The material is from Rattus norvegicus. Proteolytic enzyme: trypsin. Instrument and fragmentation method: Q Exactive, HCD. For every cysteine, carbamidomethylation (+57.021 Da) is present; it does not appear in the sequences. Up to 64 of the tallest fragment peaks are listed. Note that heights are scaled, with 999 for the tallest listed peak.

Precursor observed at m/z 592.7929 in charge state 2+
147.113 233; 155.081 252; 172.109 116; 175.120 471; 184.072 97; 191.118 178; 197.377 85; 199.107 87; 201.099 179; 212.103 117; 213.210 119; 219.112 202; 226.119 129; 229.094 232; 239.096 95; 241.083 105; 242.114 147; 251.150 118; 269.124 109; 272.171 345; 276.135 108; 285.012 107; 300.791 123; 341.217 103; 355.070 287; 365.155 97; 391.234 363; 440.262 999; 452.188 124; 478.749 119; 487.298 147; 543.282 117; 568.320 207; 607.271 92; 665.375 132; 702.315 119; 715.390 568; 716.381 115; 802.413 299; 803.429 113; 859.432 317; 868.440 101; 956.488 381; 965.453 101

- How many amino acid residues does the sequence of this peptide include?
  A total of 13 residues.

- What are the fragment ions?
  155.081 [internal-GP], 175.120 [y1], 201.099 [a4], 212.103 [internal-GGP], 226.119 [internal-QP], 229.094 [b4], 242.114 [internal-PGS], 269.124 [internal-GGGP], 272.171 [y2], 276.135 [internal-FQ], 365.155 [b6-H2O], 440.262 [y4], 452.188 [b7-H2O], 478.749 [y9++], 568.320 [y5], 715.390 [y6], 802.413 [y7], 859.432 [y8], 956.488 [y9]

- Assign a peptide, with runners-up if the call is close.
  1) GGGGPGSFQPAPR, probability 0.99